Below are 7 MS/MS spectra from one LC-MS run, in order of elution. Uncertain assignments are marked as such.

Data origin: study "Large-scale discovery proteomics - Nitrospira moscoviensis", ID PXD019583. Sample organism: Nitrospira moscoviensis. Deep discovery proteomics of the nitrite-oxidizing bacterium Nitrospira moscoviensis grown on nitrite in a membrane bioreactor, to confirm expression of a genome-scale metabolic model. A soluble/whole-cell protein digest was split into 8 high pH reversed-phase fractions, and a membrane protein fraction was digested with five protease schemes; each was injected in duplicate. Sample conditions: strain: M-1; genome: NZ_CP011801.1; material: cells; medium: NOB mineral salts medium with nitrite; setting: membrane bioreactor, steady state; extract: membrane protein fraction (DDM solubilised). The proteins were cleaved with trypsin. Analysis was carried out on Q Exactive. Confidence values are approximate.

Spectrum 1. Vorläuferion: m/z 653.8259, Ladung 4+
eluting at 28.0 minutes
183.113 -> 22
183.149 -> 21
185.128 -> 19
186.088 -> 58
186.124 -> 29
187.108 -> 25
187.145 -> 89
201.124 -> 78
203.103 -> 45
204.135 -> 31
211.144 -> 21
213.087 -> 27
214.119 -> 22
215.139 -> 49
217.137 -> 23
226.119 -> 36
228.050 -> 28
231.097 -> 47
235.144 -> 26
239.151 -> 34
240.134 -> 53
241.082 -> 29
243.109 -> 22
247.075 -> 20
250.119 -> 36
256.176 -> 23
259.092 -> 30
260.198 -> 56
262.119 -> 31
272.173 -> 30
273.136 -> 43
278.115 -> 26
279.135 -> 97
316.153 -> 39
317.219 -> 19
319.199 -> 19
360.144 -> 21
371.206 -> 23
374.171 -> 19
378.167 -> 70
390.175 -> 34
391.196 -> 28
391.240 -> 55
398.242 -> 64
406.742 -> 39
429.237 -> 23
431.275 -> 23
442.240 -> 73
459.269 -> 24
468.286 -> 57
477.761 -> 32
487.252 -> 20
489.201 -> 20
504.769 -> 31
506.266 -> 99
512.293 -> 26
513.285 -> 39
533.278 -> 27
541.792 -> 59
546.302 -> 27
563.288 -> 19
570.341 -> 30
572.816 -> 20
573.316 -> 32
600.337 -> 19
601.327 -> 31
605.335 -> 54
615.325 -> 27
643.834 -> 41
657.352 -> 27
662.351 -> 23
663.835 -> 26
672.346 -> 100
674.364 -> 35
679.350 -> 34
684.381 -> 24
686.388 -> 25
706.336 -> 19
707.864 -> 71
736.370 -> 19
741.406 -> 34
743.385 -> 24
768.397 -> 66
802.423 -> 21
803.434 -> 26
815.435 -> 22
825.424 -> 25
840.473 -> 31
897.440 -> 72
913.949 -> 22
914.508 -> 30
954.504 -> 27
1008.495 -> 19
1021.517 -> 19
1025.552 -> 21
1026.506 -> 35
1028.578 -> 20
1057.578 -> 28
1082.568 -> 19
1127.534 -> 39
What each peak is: y2 +IK = 260.198, y3 +M = 391.240, y4 +D = 506.266, y5 +V = 605.335, y6 +Y = 768.397, y7 +E = 897.440, y9 +TE = 1127.534, b2 +VR = 256.176, b4 +AD = 442.240, b6 +K(cam)N = 741.406, b6++ = 371.206, b7 +V = 840.473, b8 +N = 954.504, b8++ = 477.761, b9 +A = 1025.552, b9++ = 513.285, b10 +G = 1082.568, b10++ = 541.792, b11++ +F = 615.325, b12++ +N = 672.346, b13++ +A = 707.864, b14++ +A = 743.385, b2-NH3 = 239.151, b9-NH3++ = 504.769, b10-NH3++ = 533.278, b12-NH3++ = 663.835, b17-H2O++ = 913.949, internal NAG = 243.109, internal TEE = 360.144, internal YVD = 378.167, internal NAGF = 390.175
Putative peptide: VRADK(cam)NVNAGFNAATEEYVDMIK, 0.65

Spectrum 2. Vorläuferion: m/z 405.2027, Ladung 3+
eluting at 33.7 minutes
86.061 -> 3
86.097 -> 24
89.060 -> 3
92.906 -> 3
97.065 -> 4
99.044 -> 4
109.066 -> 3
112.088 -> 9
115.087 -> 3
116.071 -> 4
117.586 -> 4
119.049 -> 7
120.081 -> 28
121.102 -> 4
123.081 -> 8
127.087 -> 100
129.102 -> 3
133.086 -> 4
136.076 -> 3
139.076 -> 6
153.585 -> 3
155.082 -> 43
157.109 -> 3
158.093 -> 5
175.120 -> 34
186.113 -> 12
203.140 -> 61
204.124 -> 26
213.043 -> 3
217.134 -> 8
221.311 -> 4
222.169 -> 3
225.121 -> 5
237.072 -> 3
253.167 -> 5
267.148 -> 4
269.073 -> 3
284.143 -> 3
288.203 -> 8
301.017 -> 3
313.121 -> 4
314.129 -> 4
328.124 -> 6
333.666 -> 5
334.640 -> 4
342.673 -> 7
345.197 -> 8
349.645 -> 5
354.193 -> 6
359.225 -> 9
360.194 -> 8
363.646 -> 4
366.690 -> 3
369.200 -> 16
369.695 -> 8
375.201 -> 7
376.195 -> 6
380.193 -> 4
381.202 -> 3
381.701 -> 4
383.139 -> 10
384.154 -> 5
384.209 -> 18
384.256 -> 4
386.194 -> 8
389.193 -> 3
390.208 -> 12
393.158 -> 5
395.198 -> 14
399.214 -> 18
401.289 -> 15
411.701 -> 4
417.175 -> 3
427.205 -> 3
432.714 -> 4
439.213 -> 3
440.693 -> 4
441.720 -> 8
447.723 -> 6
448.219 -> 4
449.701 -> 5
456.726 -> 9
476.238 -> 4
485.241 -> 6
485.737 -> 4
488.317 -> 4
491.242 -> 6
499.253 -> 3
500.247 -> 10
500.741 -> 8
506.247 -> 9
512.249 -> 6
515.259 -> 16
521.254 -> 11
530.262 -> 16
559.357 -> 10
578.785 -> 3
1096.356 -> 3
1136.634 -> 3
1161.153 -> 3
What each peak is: none made
Putative peptide: none found

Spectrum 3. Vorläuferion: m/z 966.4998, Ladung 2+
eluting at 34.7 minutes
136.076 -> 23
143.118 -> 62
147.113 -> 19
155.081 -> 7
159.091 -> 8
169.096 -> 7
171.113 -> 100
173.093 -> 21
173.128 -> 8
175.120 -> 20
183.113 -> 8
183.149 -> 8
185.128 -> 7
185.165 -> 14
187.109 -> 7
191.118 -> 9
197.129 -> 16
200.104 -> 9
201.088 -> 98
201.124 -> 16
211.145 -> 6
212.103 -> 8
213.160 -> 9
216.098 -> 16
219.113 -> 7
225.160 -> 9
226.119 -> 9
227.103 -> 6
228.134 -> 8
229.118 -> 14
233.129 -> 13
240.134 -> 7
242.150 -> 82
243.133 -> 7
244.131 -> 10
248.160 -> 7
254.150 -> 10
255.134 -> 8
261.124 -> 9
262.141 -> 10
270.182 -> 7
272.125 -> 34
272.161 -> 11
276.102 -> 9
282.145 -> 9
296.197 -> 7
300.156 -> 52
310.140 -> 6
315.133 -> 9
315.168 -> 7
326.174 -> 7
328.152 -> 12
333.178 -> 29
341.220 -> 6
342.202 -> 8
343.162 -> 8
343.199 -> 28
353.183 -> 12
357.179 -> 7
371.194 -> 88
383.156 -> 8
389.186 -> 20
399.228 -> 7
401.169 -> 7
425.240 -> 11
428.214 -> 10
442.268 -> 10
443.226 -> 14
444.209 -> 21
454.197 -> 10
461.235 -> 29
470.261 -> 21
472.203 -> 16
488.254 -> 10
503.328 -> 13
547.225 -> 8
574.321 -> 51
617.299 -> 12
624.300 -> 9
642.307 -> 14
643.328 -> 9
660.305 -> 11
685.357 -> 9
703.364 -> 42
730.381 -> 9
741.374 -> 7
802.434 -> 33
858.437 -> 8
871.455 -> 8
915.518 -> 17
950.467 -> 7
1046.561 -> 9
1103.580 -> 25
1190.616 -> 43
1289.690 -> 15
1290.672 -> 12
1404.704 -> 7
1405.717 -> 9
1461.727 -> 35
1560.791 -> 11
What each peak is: y1 +K = 147.113, y2 +D = 262.141, y3 +A = 333.178, y4 +Q = 461.235, y5 +L = 574.321, y6 +E = 703.364, y7 +V = 802.434, y8 +I = 915.518, y9 +M = 1046.561, y10 +G = 1103.580, y11 +S = 1190.616, y12 +V = 1289.690, y13 +D = 1404.704, y14 +G = 1461.727, y15 +V = 1560.791, b2 +AV = 171.113, b3 +A = 242.150, b4 +E = 371.194, b5 +V = 470.261, b7 +GD = 642.307, b8 +V = 741.374, y2-H2O = 244.131, y3-H2O = 315.168, y4-H2O = 443.226, y4-NH3 = 444.209, y6-H2O = 685.357, b4-H2O = 353.183, b7-H2O = 624.300, a2 = 143.118, a4 = 343.199, a5 = 442.268, internal VS-H2O = 169.096, internal AE-CO = 173.093, internal IV-CO = 185.165, internal VS = 187.109, internal QA = 200.104, internal AE = 201.088, internal EV-CO = 201.124, internal IV = 213.160, internal EV = 229.118, internal EL = 243.133, internal VGD = 272.125, internal SGM = 276.102, internal VAE-H2O = 282.145, internal VAE = 300.156, internal QAD = 315.133, internal IVE = 342.202, internal AEVG = 357.179, internal SGMI = 389.186, internal EVGD = 401.169, internal LQAD = 428.214, y13 iso1 = 1405.717
Putative peptide: AVAEVGDVSGMIVELQADK at M+1, 0.99
Share of listed intensity explained: 73% | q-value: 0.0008 | Stretches of unproven order: A1-V2

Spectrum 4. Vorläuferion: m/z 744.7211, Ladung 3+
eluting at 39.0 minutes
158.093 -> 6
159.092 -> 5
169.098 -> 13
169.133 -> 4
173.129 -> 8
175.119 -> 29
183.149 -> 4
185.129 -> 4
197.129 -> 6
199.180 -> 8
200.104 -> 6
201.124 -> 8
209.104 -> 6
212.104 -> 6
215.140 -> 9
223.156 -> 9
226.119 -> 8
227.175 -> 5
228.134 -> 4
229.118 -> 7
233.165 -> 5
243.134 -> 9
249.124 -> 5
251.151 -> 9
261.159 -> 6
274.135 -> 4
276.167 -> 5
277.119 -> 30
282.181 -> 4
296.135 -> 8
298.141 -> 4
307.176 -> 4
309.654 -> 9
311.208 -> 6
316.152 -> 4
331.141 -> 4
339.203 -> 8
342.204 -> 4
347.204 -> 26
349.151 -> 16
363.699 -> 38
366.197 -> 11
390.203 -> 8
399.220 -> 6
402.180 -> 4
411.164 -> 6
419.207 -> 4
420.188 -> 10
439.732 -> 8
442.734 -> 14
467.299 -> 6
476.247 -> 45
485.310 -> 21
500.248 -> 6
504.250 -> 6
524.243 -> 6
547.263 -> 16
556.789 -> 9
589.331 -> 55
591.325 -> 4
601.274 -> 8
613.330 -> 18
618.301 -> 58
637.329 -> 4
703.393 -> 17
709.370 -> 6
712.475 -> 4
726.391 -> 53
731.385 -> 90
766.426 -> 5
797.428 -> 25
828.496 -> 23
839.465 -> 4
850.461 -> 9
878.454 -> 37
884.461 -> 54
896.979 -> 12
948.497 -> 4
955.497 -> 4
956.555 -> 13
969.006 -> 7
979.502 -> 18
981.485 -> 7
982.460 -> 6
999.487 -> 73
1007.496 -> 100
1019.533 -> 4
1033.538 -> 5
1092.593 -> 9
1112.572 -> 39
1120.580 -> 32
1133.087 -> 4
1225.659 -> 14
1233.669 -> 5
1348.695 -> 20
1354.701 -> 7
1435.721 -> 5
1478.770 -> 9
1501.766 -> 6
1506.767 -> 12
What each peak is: y1 +R = 175.119, y2 +T = 276.167, y3 +A = 347.204, y4 +E = 476.247, y5 +I = 589.331, y6 +H = 726.391, y6++ = 363.699, y7 +A = 797.428, y7++ = 399.220, y8 +S = 884.461, y8++ = 442.734, y9 +D = 999.487, y9++ = 500.248, y10 +L = 1112.572, y10++ = 556.789, y11 +L = 1225.659, y11++ = 613.330, y12 +E = 1354.701, y13 +F = 1501.766, b3 +(fo)-RYA = 419.207, b4 +Q = 547.263, b4++ = 274.135, b5 +A = 618.301, b5++ = 309.654, b6 +L = 731.385, b6++ = 366.197, b7 +F = 878.454, b7++ = 439.732, b8 +E = 1007.496, b8++ = 504.250, b9 +L = 1120.580, b10 +L = 1233.669, b11 +D = 1348.695, b12 +S = 1435.721, b13 +A = 1506.767, y1-NH3 = 158.093, y6-NH3 = 709.370, y9-H2O = 981.485, y9-NH3 = 982.460, b2-NH3 = 331.141, b3-NH3 = 402.180, b5-NH3 = 601.274, a6 = 703.393, a7 = 850.461, a8 = 979.502, a9 = 1092.593, a13 = 1478.770, internal AL = 185.129, internal LL-CO = 199.180, internal AQ = 200.104, internal LD-CO = 201.124, internal AH = 209.104, internal EL-CO = 215.140, internal HI-CO = 223.156, internal LL = 227.175, internal LD = 229.118, internal LF-CO = 233.165, internal EL = 243.134, internal FE-CO = 249.124, internal HI = 251.151, internal LF = 261.159, internal FE = 277.119, internal SAH = 296.135, internal LDS-H2O = 298.141, internal LDS = 316.152, internal LLD = 342.204, internal LFE = 390.203, internal DSAH = 411.164
Putative peptide: (fo)-RYAQALFELLDSAHIEATR, 0.75

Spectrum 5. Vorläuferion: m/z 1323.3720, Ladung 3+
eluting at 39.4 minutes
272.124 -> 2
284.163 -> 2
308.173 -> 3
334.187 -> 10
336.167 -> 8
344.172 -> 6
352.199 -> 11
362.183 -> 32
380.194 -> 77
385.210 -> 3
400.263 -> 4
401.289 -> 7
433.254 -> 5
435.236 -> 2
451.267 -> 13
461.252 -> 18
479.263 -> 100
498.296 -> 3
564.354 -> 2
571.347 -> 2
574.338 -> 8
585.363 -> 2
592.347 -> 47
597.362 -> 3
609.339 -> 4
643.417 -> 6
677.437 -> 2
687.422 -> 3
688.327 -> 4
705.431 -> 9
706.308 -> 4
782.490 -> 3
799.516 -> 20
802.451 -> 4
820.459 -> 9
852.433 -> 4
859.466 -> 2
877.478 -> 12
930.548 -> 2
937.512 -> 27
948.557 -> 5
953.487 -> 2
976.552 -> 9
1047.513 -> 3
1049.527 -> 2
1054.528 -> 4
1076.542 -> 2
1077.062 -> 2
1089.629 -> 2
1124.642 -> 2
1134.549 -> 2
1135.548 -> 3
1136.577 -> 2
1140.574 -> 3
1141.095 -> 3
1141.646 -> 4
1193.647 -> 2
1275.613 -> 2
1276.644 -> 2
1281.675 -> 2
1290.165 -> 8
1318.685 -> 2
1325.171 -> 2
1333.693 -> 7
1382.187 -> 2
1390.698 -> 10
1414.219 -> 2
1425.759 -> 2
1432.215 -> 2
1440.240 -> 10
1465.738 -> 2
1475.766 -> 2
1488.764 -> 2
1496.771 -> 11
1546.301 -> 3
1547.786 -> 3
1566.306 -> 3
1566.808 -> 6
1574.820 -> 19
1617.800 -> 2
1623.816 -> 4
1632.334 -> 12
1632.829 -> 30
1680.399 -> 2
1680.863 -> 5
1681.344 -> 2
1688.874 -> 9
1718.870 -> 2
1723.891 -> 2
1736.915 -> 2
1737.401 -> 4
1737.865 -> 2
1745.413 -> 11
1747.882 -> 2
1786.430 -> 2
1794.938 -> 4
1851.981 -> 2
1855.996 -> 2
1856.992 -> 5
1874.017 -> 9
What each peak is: y3 +ILR = 401.289, y5 +IE = 643.417, y6 +R = 799.516, y6++ = 400.263, y9++ +NID = 571.347, y16 = 1874.017, y16++ = 937.512, y18++ +YD = 1076.542, y20++ +GA = 1140.574, y23++ +PTT = 1290.165, y24++ +S = 1333.693, y25++ +N = 1390.698, y26++ +V = 1440.240, y27++ +I = 1496.771, y28++ +V = 1546.301, y29++ +G = 1574.820, y30++ +D = 1632.334, y31++ +I = 1688.874, y32++ +L = 1745.413, y33++ +V = 1794.938, b3 +(fo)-HTL = 380.194, b4 +V = 479.263, b5 +L = 592.347, b6 +I = 705.431, b7 +D = 820.459, b8 +G = 877.478, b9 +V = 976.552, b10 +I = 1089.629, b27++ = 1414.219, y6-NH3 = 782.490, y9-NH3 = 1124.642, y12-NH3 = 1425.759, y16-H2O = 1855.996, y16-NH3 = 1856.992, y24-NH3++ = 1325.171, y25-NH3++ = 1382.187, y29-NH3++ = 1566.306, y30-NH3++ = 1623.816, y32-NH3++ = 1736.915, y33-NH3++ = 1786.430, b3-H2O = 362.183, b4-H2O = 461.252, b5-H2O = 574.338, b6-H2O = 687.422, b7-H2O = 802.451, b8-H2O = 859.466, b22-H2O++ = 1141.095, a3 = 352.199, a4 = 451.267, a5 = 564.354, a6 = 677.437, a9 = 948.557, internal DGV = 272.124, internal IDGV = 385.210, y29-NH3++ iso1 = 1566.808, y30++ iso1 = 1632.829
Putative peptide: (fo)-HTLVLIDGVIVNSPTTGAYDFGNLTAENIDRIEILR, 0.90
Share of listed intensity explained: 83% | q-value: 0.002 | Stretches of unproven order: H1-L3, P14-T16, G17-A18, Y19-D20, F21-E27, N28-D30, I32-E33, I34-R36

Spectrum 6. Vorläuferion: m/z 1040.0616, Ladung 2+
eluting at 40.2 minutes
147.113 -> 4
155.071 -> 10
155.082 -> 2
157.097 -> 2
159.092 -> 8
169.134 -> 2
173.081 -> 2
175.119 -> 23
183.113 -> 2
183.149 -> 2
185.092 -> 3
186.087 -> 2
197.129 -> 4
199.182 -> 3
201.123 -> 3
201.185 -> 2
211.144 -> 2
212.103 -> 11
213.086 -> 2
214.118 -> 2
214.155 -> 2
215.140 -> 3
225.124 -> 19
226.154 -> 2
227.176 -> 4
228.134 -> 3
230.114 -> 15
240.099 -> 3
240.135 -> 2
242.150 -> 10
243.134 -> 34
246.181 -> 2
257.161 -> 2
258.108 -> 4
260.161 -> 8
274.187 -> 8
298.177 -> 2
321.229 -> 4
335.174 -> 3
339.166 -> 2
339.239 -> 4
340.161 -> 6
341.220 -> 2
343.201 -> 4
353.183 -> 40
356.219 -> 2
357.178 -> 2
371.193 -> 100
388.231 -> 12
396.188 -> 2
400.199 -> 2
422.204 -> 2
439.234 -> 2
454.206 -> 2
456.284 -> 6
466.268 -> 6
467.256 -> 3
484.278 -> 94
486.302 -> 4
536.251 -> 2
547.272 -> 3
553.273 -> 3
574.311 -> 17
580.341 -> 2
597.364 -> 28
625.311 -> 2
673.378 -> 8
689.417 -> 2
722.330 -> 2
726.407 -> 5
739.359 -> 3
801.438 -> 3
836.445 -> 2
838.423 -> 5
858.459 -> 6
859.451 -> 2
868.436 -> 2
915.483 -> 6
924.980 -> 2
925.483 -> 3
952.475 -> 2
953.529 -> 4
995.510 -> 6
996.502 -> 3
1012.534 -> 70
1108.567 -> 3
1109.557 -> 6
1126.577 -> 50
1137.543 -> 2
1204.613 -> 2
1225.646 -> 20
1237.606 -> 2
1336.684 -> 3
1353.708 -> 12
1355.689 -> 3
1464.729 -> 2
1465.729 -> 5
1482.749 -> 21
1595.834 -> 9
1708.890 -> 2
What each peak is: y1 +R = 175.119, y2 +V = 274.187, y3 +N = 388.231, y4 +W = 574.311, y5 +V = 673.378, y6 +Q = 801.438, y7 +G = 858.459, y8 +G = 915.483, y9 +P = 1012.534, y10 +N = 1126.577, y11 +V = 1225.646, y12 +Q = 1353.708, y13 +E = 1482.749, y14 +I = 1595.834, b2 +(fo)-IT = 243.134, b3 +Q = 371.193, b4 +L = 484.278, b5 +I = 597.364, b6 +E = 726.407, b8 +QV = 953.529, y2-NH3 = 257.161, y9-NH3 = 995.510, y10-NH3 = 1109.557, y12-NH3 = 1336.684, y13-H2O = 1464.729, y13-NH3 = 1465.729, b2-H2O = 225.124, b3-H2O = 353.183, b4-H2O = 466.268, b4-NH3 = 467.256, b5-NH3 = 580.341, b7-H2O = 836.445, b11-NH3 = 1204.613, a2 = 215.140, a3 = 343.201, a4 = 456.284, internal PG = 155.082, internal GQ = 186.087, internal LI-CO = 199.182, internal NP = 212.103, internal VN = 214.118, internal QL-CO = 214.155, internal LI = 227.176, internal QV = 228.134, internal TQ = 230.114, internal EQ-H2O = 240.099, internal QL = 242.150, internal EQ = 258.108, internal EQV-H2O = 339.166, internal PGGQ = 340.161, internal LIE = 356.219, internal EQV = 357.178, internal VWN = 400.199, internal QVNP = 439.234, internal PGGQVW = 625.311, immonium W = 159.092
Putative peptide: (fo)-ITQLIEQVNPGGQVWNVR, 0.85
Share of listed intensity explained: 86% | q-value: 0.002 | Stretches of unproven order: I1-T2

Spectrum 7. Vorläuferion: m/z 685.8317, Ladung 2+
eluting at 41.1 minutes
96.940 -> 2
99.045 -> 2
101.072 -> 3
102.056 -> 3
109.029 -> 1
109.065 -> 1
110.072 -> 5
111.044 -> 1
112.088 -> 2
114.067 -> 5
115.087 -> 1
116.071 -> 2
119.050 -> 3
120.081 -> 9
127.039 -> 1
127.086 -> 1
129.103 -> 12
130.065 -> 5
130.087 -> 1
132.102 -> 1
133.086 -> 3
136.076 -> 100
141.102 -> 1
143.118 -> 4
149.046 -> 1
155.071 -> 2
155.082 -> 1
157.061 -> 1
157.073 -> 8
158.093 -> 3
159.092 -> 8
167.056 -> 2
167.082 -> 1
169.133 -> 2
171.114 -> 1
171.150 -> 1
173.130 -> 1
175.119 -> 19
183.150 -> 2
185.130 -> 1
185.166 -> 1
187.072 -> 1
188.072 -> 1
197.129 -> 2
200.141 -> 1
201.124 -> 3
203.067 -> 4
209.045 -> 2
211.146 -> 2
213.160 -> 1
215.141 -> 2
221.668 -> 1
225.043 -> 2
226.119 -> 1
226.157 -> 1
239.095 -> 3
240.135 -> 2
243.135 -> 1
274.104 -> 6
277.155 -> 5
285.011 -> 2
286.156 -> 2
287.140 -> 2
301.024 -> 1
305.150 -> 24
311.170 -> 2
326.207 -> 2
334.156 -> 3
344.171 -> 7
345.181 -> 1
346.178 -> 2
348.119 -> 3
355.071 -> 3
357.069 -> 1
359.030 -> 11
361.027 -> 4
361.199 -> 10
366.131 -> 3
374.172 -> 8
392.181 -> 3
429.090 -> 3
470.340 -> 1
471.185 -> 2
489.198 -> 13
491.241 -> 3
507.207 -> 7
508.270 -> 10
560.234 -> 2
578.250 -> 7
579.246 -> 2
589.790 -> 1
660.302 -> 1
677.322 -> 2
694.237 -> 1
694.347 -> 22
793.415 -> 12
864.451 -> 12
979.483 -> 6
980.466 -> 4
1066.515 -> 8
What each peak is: y1 +R = 175.119, y2 +W = 361.199, y3 +F = 508.270, y4 +W = 694.347, y5 +V = 793.415, y6 +A = 864.451, y7 +D = 979.483, y8 +S = 1066.515, b2 +(fo)-LY = 305.150, b3 +S = 392.181, b4 +D = 507.207, b5 +A = 578.250, b6 +V = 677.322, y1-NH3 = 158.093, y2-NH3 = 344.171, y3-NH3 = 491.241, b2-H2O = 287.140, b3-H2O = 374.172, b4-H2O = 489.198, b5-H2O = 560.234, a2 = 277.155, internal AV-CO = 143.118, internal AV = 171.114, internal DA = 187.072, internal SD = 203.067, internal SDA = 274.104, internal VW = 286.156, internal WF = 334.156, internal YSD-H2O = 348.119, internal YSD = 366.131, immonium R-NH3 = 112.088, immonium F = 120.081, immonium Y = 136.076, immonium W = 159.092
Putative peptide: (fo)-LYSDAVWFWR, 0.85
Share of listed intensity explained: 68% | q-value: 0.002 | Stretches of unproven order: L1-Y2